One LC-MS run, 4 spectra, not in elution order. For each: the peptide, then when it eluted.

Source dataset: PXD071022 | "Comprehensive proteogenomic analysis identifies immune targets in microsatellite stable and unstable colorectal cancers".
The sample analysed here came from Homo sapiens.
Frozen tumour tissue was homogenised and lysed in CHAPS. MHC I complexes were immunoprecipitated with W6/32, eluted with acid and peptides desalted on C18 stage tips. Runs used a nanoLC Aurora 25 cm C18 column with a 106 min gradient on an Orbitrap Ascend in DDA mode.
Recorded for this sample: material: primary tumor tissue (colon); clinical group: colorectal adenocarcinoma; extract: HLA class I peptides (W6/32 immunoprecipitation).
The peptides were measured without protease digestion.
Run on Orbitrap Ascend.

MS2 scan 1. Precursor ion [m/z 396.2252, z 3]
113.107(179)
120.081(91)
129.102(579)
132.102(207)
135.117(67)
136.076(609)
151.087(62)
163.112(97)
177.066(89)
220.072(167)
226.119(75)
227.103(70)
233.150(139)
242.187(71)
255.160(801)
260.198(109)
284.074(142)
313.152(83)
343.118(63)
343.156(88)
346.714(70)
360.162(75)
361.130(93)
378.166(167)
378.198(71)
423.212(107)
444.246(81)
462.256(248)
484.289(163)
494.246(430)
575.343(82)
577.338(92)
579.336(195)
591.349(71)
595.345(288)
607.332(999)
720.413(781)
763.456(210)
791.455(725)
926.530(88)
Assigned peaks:
* 132.102 = y1
* 136.076 = imm Y
* 233.150 = y2
* 378.198 = y3-H2O
* 423.212 = b3
* 494.246 = b4
* 579.336 = a5
* 607.332 = b5
* 720.413 = b6
* 763.456 = a7
* 791.455 = b7
Rank 1: REHALLAYTL, 0.99
Recorded at 76.8 min

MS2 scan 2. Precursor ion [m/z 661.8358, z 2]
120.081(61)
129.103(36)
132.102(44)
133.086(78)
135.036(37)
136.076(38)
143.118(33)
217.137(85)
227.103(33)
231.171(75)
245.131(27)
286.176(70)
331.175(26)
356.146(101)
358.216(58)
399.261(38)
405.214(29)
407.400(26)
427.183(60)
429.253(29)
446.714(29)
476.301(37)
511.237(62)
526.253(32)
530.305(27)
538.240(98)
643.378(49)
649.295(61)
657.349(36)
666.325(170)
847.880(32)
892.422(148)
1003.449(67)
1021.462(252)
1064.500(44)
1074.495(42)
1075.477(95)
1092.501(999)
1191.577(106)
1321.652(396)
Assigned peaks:
* 120.081 = imm F
* 132.102 = y1
* 227.103 = int. PE
* 231.171 = y2
* 245.131 = int. FP
* 356.146 = int. PEE
* 405.214 = b3
* 427.183 = int. PEEA
* 446.714 = b7 2+
* 511.237 = b8 2+
* 526.253 = int. PEEAV
* 538.240 = b9-NH3 2+
* 649.295 = b5-NH3
* 657.349 = y6
* 666.325 = b5
* 892.422 = b7
* 1003.449 = b8-H2O
* 1021.462 = b8
* 1064.500 = a9
* 1074.495 = b9-H2O
* 1075.477 = b9-NH3
* 1092.501 = b9
* 1191.577 = b10
Rank 1: KEFNFPEEAVL, 0.99
Recorded at 95.9 min

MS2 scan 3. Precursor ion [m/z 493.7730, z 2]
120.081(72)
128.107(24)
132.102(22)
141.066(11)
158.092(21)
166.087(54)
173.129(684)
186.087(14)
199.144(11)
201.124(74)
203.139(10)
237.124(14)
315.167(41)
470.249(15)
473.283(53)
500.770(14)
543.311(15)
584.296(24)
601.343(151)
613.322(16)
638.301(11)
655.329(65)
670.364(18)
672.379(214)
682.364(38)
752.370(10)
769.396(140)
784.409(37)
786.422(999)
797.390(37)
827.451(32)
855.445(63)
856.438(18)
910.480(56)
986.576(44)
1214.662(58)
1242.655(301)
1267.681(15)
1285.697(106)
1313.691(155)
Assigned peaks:
* 132.102 = y1
* 158.092 = int. NA-CO
* 173.129 = a2
* 186.087 = int. NA
* 201.124 = b2
* 203.139 = y2
* 315.167 = b3
* 470.249 = int. NAQR
* 473.283 = y4
* 601.343 = y5
* 670.364 = b6
* 672.379 = y6
* 769.396 = y7-NH3
* 784.409 = b7
* 786.422 = y7
* 827.451 = a8
* 855.445 = b8
Rank 1: SINAQRNAL, 0.99
Recorded at 33.8 min

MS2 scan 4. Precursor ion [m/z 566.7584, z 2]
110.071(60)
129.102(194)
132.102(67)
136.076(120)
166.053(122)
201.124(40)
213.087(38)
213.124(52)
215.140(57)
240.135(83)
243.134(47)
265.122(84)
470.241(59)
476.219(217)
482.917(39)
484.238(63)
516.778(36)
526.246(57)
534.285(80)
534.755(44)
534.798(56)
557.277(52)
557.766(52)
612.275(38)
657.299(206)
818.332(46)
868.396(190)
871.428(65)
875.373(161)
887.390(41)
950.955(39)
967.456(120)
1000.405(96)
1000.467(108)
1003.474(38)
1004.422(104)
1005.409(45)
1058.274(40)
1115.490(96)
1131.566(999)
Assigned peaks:
* 110.071 = imm H
* 166.053 = y1
* 201.124 = y2-CH4SO
* 240.135 = b2-H2O
* 265.122 = y2
* 476.219 = y4
* 484.238 = b8 2+
* 657.299 = b5
* 868.396 = b7
* 875.373 = y7
* 967.456 = b8
* 1004.422 = y8
Rank 1: KEFDHPNVM[Oxidation], 0.99
Recorded at 30.4 min